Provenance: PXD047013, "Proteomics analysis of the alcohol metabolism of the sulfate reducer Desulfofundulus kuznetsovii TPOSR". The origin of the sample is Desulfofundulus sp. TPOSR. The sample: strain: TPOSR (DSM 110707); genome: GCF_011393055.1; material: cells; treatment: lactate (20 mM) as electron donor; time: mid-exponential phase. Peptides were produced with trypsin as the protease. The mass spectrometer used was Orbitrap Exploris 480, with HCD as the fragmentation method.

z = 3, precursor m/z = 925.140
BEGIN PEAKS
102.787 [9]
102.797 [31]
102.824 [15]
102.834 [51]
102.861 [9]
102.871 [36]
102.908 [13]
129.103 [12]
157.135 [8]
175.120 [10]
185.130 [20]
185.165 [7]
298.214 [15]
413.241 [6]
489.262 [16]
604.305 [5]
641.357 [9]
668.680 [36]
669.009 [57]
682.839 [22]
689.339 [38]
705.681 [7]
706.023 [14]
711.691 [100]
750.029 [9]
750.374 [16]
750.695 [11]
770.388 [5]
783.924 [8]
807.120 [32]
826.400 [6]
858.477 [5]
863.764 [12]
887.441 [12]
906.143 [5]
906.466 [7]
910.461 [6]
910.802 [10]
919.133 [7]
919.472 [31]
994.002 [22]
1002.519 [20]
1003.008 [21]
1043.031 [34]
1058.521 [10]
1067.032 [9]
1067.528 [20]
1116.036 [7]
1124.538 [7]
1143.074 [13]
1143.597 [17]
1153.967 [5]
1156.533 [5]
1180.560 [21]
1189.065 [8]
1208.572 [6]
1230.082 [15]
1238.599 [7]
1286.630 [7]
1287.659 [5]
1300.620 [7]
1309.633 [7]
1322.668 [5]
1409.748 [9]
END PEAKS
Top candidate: IAIVEDEPGITRDRLYQDAEWAGR
How sure: 90%
Formula: C121H189N35O40
Monoisotopic mass: 2772.3831 Da
Backbone bonds with an ion: 12 of 23
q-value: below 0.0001
Protein match: GTPase Der (der, A0A1M6HI65)
Position in protein: 28-51
Neutral mass: 2772.398 Da
Order not shown by the fragments: P8-D13, L15-D18, A19-E20, W21-G23
Assigned peaks: y6 at 689.339, b18++ at 1043.031, precursor-NH3+++ at 919.472, y11++ at 682.839, y17-NH3++ at 994.002, y20-NH3++ at 1180.560, y17++ at 1002.519, y18++ M+1 at 1067.528, b2 at 185.130, y4 at 489.262, b3 at 298.214, y21-NH3++ at 1230.082, b20++ at 1143.074, y23+++ at 887.441, y22+++ at 863.764, y1 at 175.120, y18-NH3++ at 1058.521, y18++ at 1067.032, b13 at 1409.748, b6 at 641.357, a2 at 157.135, y20++ at 1189.065, y21++ at 1238.599, y19++ at 1124.538, y19-NH3++ at 1116.036, y22-NH3++ at 1286.630, precursor-H2O+++ at 919.133, b9-H2O at 906.466, AIVE internal at 413.241, y10 at 1208.572, b7 at 770.388